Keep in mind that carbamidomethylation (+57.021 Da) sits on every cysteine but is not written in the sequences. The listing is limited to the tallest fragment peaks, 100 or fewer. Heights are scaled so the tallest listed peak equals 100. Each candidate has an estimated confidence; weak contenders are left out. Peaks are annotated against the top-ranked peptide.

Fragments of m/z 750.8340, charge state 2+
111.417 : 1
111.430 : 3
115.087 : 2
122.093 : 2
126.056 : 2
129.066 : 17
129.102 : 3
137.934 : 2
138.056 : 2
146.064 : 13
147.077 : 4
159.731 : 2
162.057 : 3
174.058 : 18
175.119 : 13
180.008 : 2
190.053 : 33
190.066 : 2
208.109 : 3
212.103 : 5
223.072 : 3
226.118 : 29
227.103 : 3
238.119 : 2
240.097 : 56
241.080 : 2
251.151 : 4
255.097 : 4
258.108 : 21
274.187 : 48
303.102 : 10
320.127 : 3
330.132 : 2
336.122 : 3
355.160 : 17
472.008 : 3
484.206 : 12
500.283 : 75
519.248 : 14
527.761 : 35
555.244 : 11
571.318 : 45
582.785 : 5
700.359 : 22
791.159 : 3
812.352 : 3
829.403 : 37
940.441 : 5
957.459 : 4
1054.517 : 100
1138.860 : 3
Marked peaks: y1 +R 175.12, y2 +V 274.19, y4 +PE 500.28, y5 +A 571.32, y6 +E 700.36, y7 +E 829.40, y8 +Q 957.46, y9 +P 1054.52, y9++ 527.76, b1 +[+42.0106]-M[+15.9949] 190.05, y8-NH3 940.44, y9-NH3++ 519.25, y10-H2O++ 582.79, b2-CH4SO 255.10, a1 162.06, int(QP) 226.12, int(PE) 227.10, int(EQ-H2O) 240.10, int(EQ) 258.11, int(EQP) 355.16, int(PQEE) 484.21, int(PQEEA) 555.24
Candidate: [+42.0106]-M[+15.9949]EQPQEEAPEVR (confident)
Mods: acetylation on the N-terminus and oxidation on M1
Chemical formula: C61H97N17O25S
Explained intensity: 83%
Cleavages seen: 9 of 11
Protein: Peroxisome proliferator-activated receptor delta (PPARD, Q03181)
Residues whose order the peaks leave open: E2-Q3, P9-E10

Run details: Sampled organism(s): Homo sapiens. Enzyme used for proteolysis: trypsin. Fragmentation: HCD.